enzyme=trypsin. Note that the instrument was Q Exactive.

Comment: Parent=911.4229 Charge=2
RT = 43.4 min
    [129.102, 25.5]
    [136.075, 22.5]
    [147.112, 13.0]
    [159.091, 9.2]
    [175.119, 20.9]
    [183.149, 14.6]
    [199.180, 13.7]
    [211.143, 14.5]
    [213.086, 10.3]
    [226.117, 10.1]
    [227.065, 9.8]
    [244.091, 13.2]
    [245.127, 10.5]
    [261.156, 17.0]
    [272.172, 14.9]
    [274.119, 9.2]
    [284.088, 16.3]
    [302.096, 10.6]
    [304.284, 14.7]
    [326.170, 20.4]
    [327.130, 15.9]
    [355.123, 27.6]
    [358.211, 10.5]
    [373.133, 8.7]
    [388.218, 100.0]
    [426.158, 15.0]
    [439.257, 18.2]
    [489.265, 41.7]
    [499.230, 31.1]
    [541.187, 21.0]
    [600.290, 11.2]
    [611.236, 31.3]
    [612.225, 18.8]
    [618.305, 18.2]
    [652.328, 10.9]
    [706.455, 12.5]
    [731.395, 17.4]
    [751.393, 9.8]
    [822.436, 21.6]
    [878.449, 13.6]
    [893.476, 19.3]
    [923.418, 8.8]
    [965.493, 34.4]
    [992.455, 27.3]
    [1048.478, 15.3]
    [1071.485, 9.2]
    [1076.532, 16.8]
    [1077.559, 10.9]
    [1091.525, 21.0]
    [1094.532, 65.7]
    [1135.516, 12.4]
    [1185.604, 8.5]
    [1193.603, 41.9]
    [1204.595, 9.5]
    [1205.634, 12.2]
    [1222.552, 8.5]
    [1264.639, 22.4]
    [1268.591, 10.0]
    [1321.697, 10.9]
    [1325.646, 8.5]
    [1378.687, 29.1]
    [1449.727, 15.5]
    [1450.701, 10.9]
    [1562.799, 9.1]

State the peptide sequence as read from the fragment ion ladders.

The precursor ion (m/z 911.4229, charge 2+) has a neutral mass of 1820.831 Da.

y ions read from the C-terminal end; the starting point is water plus a proton (19.018):
y1 147.112: +128.094 = K
y(n) 388.218: +241.106 = an open gap
y(n) 489.265: +101.047 = T
y(n) 618.305: +129.040 = E
y(n) 731.395: +113.090 = L/I
y(n) 878.449: +147.054 = F
y(n) 965.493: +87.044 = S
y(n) 1094.532: +129.039 = E
y(n) 1193.603: +99.071 = V
y(n) 1264.639: +71.036 = A
y(n) 1378.687: +114.048 = N
y(n) 1449.727: +71.040 = A
Mass difference, last y ion to MH+: 372.11 = an open gap

b ladder, starting at 1.007 for a proton, read from the N-terminus:
b(n) 302.096: +301.089 = a gap, perhaps D + W
b(n) 373.133: +71.037 = A

Partial sequence: <301.089>AANAVESFLET<241.106>K. L is written for L/I.

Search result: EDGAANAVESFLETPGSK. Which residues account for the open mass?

EDG weighs 301.091, for the gap of 301.089.
PGS weighs 241.106, for the gap of 241.106.
The whole peptide comes to 1820.843 Da, against 1820.831 measured.

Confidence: 90%
Peak identities: 147.11 y1, 388.22 y4, 489.27 y5, 618.31 y6, 731.40 y7, 878.45 y8, 965.49 y9, 1094.53 y10, 1193.60 y11, 1264.64 y12, 1378.69 y13, 1449.73 y14, 302.10 b3, 373.13 b4, 129.10 y1-18, 600.29 y6-18, 1076.53 y10-18, 227.07 b2-18, 284.09 b3-18, 355.12 b4-18, 426.16 b5-18, 541.19 b6-17, 611.24 b7-18, 612.23 b7-17, 244.09 DGA internal